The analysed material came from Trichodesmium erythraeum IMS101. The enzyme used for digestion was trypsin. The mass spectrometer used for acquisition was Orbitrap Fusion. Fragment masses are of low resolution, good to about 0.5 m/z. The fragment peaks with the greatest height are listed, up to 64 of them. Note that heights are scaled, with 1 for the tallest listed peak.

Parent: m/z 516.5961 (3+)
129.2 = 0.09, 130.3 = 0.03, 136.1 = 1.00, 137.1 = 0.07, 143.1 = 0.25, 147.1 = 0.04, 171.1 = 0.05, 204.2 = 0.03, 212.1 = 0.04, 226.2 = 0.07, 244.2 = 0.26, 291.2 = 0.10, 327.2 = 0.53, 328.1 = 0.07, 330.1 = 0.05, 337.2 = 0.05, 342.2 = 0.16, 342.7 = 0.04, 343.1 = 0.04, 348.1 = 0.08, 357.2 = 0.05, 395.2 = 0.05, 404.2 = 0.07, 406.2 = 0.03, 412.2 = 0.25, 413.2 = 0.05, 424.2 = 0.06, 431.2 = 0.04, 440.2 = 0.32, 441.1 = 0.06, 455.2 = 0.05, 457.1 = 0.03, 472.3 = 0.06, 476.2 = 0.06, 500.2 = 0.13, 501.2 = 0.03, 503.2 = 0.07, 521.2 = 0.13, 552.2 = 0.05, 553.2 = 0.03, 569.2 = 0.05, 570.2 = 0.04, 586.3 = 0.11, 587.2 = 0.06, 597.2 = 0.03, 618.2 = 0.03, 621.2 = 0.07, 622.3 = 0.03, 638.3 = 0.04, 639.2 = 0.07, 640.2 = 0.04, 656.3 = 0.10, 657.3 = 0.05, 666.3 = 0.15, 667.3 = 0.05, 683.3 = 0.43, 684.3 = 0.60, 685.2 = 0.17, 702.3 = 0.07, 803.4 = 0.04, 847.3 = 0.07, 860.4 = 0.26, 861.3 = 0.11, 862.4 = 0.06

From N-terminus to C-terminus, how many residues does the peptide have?
13 residues long.

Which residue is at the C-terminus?
Lysine, written K.

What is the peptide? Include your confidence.
EPKPSYYPNDIPK
ID confidence: 99%

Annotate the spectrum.
136.1 -> Imm-Y, 684.3 -> b6-H2O, 327.2 -> a3, 683.3 -> y6, 244.2 -> y2, 685.2 -> b6-H2O 13C, 342.2 -> y6²⁺, 666.3 -> y6-NH3, 521.2 -> b5-H2O, 586.3 -> y5, 129.2 -> y1-H2O, 702.3 -> b6, 472.3 -> y4, 667.3 -> y6-NH3 13C, 337.2 -> b3-H2O, 357.2 -> y3, 147.1 -> y1, 597.2 -> y10²⁺

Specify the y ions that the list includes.
y1, y2, y3, y4, y5, y6 and y10.

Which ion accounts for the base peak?
m/z 136.1 corresponds to Imm-Y, i.e. the immonium ion of tyrosine.

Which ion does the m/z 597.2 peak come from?
The m/z 597.2 peak is y10²⁺, meaning the last 10 residues (PSYYPNDIPK), charge 2+.

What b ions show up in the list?
b6.